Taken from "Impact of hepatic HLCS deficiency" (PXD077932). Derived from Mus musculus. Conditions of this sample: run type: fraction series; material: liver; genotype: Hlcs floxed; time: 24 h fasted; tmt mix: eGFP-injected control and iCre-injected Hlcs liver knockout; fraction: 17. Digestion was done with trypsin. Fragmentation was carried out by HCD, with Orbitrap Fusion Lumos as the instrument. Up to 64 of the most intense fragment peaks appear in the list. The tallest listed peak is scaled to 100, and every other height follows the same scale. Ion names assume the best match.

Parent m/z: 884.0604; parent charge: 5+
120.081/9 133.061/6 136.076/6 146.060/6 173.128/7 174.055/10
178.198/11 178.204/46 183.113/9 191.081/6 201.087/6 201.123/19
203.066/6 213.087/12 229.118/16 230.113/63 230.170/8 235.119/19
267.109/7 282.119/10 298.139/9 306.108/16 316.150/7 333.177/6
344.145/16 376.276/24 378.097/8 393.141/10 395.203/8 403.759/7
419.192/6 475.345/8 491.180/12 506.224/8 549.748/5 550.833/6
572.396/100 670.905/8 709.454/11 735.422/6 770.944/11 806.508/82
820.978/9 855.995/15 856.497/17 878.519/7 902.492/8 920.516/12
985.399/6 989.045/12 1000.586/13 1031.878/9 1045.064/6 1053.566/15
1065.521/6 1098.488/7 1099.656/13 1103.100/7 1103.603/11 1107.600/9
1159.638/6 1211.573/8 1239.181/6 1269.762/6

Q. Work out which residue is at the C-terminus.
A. It is lysine (K).

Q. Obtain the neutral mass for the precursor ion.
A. 4415.266 Da [(m/z − 1.00728) × 5].

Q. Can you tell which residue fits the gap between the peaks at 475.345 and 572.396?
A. The difference is 97.051, which corresponds to proline (P), residue mass 97.053.

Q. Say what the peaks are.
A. y3 at 572.40, y5 at 806.51, y1 at 376.28, a2 at 201.12, internal HP at 235.12, y15 2+ isotope at 856.50, b2 at 229.12, b3 at 344.15, y18 2+ at 1053.57, y15 2+ at 856.00, y8 at 1099.66, y7 at 1000.59, y17 2+ at 989.05, y16 2+ at 920.52, b4 at 491.18, y19 2+ isotope at 1103.60, y13 2+ at 770.94, y4 at 709.45, internal SGH at 282.12, internal SGHL at 395.20, internal DDM[+15.9949] at 378.10, cleaved tag at 230.17, y11 2+ at 670.91, b11 at 1211.57, y2 at 475.35, y19 2+ at 1103.10, b10 at 1098.49, internal EH at 267.11, a3 at 316.15, y5 2+ at 403.76, internal AE at 201.09, y10 at 1269.76, y12 2+ at 735.42, y20 2+ at 1159.64, b10 2+ at 549.75

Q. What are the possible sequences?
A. {"IDDM[+15.9949]LNVSGHLLSTAEVESALVEHEAVAEAAVVGHPHPVK[+229.1629]": "98%"}

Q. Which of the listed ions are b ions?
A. b2, b3, b4, b10 and b11.